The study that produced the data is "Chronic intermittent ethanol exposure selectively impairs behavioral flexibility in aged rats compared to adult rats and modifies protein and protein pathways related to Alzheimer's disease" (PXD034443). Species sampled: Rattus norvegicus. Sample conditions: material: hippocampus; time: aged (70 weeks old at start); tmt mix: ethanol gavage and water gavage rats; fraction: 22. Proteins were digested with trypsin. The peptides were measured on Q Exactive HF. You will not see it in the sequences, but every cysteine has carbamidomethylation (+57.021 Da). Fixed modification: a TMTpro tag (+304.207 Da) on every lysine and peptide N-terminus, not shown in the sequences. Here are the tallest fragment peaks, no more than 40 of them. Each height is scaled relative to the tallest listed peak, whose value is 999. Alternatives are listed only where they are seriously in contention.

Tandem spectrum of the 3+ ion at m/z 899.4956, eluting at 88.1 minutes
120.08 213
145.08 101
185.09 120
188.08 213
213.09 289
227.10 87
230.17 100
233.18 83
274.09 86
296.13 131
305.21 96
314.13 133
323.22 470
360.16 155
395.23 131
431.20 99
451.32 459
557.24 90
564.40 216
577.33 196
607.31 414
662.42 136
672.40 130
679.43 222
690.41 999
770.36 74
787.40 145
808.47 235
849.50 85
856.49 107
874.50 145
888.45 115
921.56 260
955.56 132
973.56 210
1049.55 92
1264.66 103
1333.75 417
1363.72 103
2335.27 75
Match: GQSLPSVM[Oxidation]GSVPESVLEDIK - 99%
Modifications: oxidation on M8; Elemental formula: C105[13C]14H200N24[15N]4O39S; Calculated monoisotopic mass: 2695.4599 Da; Error: +1.9 ppm; Matched intensity: 62%; Backbone bonds with an ion: 11 of 19; Protein match: Actin related protein 10 (Actr10, A0A8I6A8R4); Organism: Rattus norvegicus; Observed mass: 2695.465 Da; Residues the ladder does not order: G1-S3, P5-S6, M8-S10, P12-V15
Marked peaks:
ion	m/z
y1	451.32
y2	564.40
y3	679.43
y4	808.47
y5	921.56
y9	1333.75
b3	577.33
b4	690.41
b6	874.50
b7	973.56
b10	1264.66
b11	1363.72
b4-18	672.40
b6-18	856.49
b7-18	955.56
a4	662.42
int. PS	185.09
int. PE	227.10
int. PES-18	296.13
int. PES	314.13
int. PSVM[Oxidation]	431.20
whole tag	305.21